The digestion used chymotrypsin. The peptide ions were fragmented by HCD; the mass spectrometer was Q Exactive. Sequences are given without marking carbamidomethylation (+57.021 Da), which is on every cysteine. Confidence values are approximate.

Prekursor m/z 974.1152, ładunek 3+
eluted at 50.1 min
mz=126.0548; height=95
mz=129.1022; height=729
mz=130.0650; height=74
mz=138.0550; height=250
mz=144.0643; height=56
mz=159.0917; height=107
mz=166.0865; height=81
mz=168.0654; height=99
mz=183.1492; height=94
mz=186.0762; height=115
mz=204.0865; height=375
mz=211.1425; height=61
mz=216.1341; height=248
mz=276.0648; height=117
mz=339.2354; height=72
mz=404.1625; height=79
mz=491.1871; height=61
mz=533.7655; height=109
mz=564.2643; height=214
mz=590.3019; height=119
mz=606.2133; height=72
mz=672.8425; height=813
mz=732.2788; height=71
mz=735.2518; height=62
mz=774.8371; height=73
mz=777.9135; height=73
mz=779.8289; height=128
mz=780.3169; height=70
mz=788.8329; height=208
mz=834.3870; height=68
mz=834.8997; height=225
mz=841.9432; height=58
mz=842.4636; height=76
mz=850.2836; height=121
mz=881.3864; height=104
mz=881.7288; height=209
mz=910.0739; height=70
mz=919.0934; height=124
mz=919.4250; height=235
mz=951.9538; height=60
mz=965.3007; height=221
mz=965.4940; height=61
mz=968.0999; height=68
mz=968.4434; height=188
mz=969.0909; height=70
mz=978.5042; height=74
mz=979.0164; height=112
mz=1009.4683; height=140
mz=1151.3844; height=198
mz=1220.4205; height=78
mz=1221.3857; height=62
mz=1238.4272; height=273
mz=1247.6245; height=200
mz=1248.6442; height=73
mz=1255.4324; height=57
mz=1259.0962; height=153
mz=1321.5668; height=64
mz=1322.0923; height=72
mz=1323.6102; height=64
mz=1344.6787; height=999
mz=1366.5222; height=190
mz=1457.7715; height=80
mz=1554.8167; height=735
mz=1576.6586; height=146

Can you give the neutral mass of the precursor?
The expression (m/z − 1.00728) × 3 evaluates to 2919.324 Da.

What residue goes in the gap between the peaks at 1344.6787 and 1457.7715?
Between the peaks lies a gap of 113.0928, matching leucine or isoleucine (L/I), for which the residue mass is 113.0841.

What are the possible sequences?
CDKSDEDDWSKPLPPSERLEQELF
Match confidence: 99%
Also possible: n/a

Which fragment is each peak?
159.0917 -> imm W | 166.0865 -> y1 | 183.1492 -> int(PL-28) | 211.1425 -> int(PL) | 216.1341 -> int(KS) | 276.0648 -> b2 | 404.1625 -> b3 | 491.1871 -> b4 | 606.2133 -> b5 | 672.8425 -> y11^2 | 732.2788 -> b12^2 | 735.2518 -> b6 | 777.9135 -> y13^2 | 779.8289 -> b13-18^2 | 780.3169 -> b13-17^2 | 788.8329 -> b13^2 | 841.9432 -> y14^2 | 850.2836 -> b7 | 965.3007 -> b8 | 968.0999 -> parent-18^3 | 968.4434 -> parent-17^3 | 978.5042 -> y16^2 | 1151.3844 -> b9 | 1220.4205 -> b10-18 | 1221.3857 -> b10-17 | 1238.4272 -> b10 | 1247.6245 -> y10 | 1259.0962 -> y21^2 | 1321.5668 -> b22^2 | 1344.6787 -> y11 | 1366.5222 -> b11 | 1457.7715 -> y12 | 1554.8167 -> y13 | 1576.6586 -> b13

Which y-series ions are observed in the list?
y1, y10, y11, y12, y13, y14, y16 and y21.

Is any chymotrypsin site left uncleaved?
Yes: after W9, L19 and L23 (3 in all).

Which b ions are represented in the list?
b2, b3, b4, b5, b6, b7, b8, b9, b10, b11, b12, b13 and b22.

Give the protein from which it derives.
ATP-dependent RNA helicase DDX3X (DDX3X, O00571), residues 128 to 151.